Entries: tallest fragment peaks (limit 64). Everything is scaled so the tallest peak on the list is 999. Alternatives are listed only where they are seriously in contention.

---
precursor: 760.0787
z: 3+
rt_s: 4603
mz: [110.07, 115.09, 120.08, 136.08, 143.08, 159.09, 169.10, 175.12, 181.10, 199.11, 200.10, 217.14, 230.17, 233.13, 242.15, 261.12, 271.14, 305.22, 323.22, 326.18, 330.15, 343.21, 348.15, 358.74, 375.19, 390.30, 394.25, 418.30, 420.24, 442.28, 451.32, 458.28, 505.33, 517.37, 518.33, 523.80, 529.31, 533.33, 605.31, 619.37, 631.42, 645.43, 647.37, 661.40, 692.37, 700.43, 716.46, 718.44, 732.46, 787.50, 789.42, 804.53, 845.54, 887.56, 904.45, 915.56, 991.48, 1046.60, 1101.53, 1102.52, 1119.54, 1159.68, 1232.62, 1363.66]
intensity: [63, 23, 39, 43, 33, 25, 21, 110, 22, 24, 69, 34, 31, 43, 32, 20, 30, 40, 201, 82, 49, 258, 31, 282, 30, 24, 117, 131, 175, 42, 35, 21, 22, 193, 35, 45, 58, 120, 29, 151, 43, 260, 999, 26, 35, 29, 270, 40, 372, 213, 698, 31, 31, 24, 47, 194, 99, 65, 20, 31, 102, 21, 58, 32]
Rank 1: [TMTpro]-LVQAAQMLQSDPYSVPAR 99%
Cleavages seen: 16 of 17
Peak annotations: 115.09: internal-AA-CO, 136.08: Imm-Y, 143.08: internal-AA, 169.10: internal-PA, 175.12: y1+, 200.10: internal-QA, 233.13: internal-PY-CO, 242.15: internal-LQ, 261.12: internal-PY, 271.14: internal-QAA, 305.22: tag ion, 326.18: y3-NH3+, 330.15: internal-PYS-H2O, 343.21: y3+, 348.15: internal-PYS, 390.30: a1+, 418.30: b1+, 442.28: y4+, 517.37: b2+, 529.31: y5+, 645.43: b3+, 692.37: y6+, 716.46: b4+, 787.50: b5+, 789.42: y7+, 887.56: a6+, 904.45: y8+, 915.56: b6+, 991.48: y9+, 1046.60: b7+, 1101.53: y10-H2O+, 1102.52: y10-NH3+, 1119.54: y10+, 1159.68: b8+, 1232.62: y11+, 1363.66: y12+

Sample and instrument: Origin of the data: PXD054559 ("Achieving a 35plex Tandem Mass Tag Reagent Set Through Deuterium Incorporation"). The biological source of the sample is Homo sapiens. Sample details: material: cells. Enzymatic digestion was performed using trypsin. The experiment used HCD for fragmentation.